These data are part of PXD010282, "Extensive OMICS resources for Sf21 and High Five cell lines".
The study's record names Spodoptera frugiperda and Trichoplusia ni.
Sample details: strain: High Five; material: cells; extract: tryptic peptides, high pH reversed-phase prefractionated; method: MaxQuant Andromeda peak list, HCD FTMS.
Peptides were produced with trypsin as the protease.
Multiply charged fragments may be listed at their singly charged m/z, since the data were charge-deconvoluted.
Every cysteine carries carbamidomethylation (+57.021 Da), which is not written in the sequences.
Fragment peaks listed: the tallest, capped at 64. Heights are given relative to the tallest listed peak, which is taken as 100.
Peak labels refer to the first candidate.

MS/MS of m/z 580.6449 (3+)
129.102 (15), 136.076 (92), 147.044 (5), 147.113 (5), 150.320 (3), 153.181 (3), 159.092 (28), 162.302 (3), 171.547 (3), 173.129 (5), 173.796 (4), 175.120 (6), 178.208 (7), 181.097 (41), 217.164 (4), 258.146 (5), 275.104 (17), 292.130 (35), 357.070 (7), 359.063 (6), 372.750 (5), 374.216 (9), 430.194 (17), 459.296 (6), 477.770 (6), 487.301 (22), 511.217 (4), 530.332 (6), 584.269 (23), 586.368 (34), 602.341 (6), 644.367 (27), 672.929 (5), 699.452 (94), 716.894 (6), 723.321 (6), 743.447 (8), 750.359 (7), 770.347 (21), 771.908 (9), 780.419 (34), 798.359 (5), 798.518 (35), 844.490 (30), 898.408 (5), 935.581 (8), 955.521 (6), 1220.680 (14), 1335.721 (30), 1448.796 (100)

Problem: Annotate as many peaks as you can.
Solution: 175.120 (y1), 374.216 (y4), 487.301 (y5), 586.368 (y6), 699.452 (y7), 798.518 (y8), 935.581 (y9), 1220.680 (y12), 1335.721 (y13), 1448.796 (y14), 292.130 (b2), 602.341 (y12-NH3++), 780.419 (y15-NH3++), 275.104 (b2-NH3), 136.076 (Y immonium)

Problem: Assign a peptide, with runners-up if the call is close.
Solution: {"YQLDNGNHVIVLAAGR": "confident"}

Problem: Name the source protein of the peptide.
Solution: Adenosylhomocysteinase (LOC113493478, A0A7E5VG48, Trichoplusia ni), residues 326 to 341.

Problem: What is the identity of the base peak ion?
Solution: That's y14 at m/z 1448.796, in other words the last 14 residues (LDNGNHVIVLAAGR), charge 1+.

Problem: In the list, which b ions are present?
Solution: b2.